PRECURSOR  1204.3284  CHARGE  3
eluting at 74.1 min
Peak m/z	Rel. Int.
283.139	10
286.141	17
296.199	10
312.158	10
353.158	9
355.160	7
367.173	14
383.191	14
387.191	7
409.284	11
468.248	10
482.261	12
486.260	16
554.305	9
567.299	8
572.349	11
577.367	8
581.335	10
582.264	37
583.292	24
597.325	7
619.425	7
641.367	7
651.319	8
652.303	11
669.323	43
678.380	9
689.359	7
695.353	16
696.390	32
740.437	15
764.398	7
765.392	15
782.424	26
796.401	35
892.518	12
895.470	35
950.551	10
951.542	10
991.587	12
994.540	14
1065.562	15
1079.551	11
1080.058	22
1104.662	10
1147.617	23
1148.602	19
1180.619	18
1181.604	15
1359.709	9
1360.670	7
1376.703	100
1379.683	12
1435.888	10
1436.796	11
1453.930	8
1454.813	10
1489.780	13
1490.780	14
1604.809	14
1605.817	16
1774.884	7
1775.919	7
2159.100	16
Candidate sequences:
  VADLSPIPVVLYSVPANTGLDLPVDAVVTLSQHPN 0.99
Modifications: none
Molecular formula: C164H264N40O51
Precursor mass error: +9.4 ppm
Explained intensity: 64%
Bond coverage: 19 of 34
Protein: 4-hydroxy-2-oxoglutarate aldolase, mitochondrial (HOGA1, Q86XE5)
Protein's organism: Homo sapiens
Matched peaks:
m/z 283.139: internal PAN
m/z 286.141: b3
m/z 296.199: internal PVV
m/z 312.158: internal PVD
m/z 353.158: internal SQH
m/z 367.173: y3
m/z 383.191: internal PVDA
m/z 387.191: internal ADLS
m/z 409.284: internal IPVV
m/z 468.248: b5-H2O
m/z 482.261: internal PVDAV
m/z 486.260: b5
m/z 572.349: internal PVVLY
m/z 581.335: internal PVDAVV
m/z 582.264: y5
m/z 678.380: b7-H2O
m/z 695.353: y6
m/z 696.390: b7
m/z 796.401: y7
m/z 892.518: b9
m/z 895.470: y8
m/z 991.587: b10
m/z 994.540: y9
m/z 1065.562: y10
m/z 1079.551: y21^2
m/z 1080.058: y21^2 iso1
m/z 1104.662: b11
m/z 1147.617: y33^3
m/z 1180.619: y11
m/z 1359.709: y13-NH3
m/z 1376.703: y13
m/z 1489.780: y14
m/z 1490.780: y14 iso1
m/z 1604.809: y15
m/z 1605.817: y15 iso1

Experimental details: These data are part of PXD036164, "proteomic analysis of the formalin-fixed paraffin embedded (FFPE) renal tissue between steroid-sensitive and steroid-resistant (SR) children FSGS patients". The sample was prepared from Homo sapiens. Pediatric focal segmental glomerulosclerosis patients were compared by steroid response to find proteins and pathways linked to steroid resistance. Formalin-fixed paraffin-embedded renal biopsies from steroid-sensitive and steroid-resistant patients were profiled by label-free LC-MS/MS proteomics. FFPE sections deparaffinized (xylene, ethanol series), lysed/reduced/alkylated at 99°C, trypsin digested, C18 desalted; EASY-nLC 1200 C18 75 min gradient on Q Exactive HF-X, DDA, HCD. Sample details: material: kidney biopsy, formalin-fixed paraffin-embedded; clinical group: focal segmental glomerulosclerosis (children). Proteins were proteolysed with trypsin. Spectra were acquired by HCD fragmentation.